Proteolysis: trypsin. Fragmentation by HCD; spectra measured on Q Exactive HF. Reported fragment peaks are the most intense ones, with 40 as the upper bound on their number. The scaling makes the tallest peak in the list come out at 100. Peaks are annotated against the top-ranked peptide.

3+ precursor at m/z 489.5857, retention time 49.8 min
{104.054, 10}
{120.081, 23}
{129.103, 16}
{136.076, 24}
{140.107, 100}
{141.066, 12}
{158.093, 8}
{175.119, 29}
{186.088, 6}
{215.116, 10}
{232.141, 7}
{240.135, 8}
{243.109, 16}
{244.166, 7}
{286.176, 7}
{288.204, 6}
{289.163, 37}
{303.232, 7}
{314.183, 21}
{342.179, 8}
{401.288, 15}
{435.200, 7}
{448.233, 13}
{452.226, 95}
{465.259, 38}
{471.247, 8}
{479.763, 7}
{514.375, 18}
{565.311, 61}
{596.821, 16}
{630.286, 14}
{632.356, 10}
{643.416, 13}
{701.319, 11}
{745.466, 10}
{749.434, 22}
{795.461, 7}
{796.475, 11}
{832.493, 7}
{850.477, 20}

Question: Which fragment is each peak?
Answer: 104.054: Imm-M; 136.076: Imm-Y; 158.093: a3; 175.119: y1; 186.088: b3; 215.116: y2-17; 232.141: y2; 243.109: b4; 286.176: int TK[+56.0262]; 289.163: y3; 314.183: a5; 342.179: b5; 435.200: y4-17; 452.226: y4; 565.311: y5; 749.434: y6; 850.477: y7

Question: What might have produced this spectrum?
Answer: GGAGVGSMTK[+56.0262]IYGGR - 0.90

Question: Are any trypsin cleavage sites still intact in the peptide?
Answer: No, none.

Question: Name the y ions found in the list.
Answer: y1, y2, y3, y4, y5, y6 and y7.